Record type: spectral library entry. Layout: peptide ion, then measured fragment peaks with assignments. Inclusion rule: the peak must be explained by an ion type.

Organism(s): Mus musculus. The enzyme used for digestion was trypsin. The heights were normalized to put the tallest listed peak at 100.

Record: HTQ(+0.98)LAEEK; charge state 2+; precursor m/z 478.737
110.07 <100> imm. H
469.73 <37> precursor-H2O++
129.10 <32> y1-H2O
147.11 <27> y1
258.14 <24> y2-H2O
819.41 <23> y7
276.16 <22> y2
239.11 <20> b2
130.09 <19> y1-NH3
681.32 <14> b6
663.31 <12> b6-H2O
102.06 <11> imm. E
718.36 <11> y6
552.28 <10> b5
589.32 <8> y5
387.19 <7> y3-H2O
481.24 <7> b4
476.23 <6> y4
534.27 <6> b5-H2O
792.36 <5> b7-H2O
810.37 <5> b7
211.12 <4> a2
201.09 <4> internal AE
368.16 <4> b3
405.20 <4> y3
700.35 <4> y6-H2O
463.23 <4> b4-H2O
344.18 <3> internal TQ(+0.98)L
350.14 <3> b3-H2O
221.10 <3> b2-H2O
330.13 <3> internal AEE
Probability correct: 99%

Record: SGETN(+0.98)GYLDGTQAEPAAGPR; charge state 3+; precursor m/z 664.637
568.32 <100> y6
768.40 <30> y8
175.12 <22> y1
284.66 <22> y6++
697.37 <18> y7
136.08 <15> imm. Y
357.14 <14> b4-H2O
102.06 <13> imm. E
274.10 <12> b3
471.27 <12> y5
400.23 <11> y4
375.15 <10> b4
101.07 <9> imm. Q
329.19 <8> y3
145.06 <8> b2
896.46 <7> y9
256.09 <7> b3-H2O
692.25 <6> b7-H2O
823.34 <6> b8
710.26 <5> b7
217.08 <5> internal TN(+0.98)
879.43 <5> y9-NH3
169.10 <5> internal PA
201.09 <4> internal AE
805.33 <4> b8-H2O
187.07 <4> internal GE
Probability correct: 95%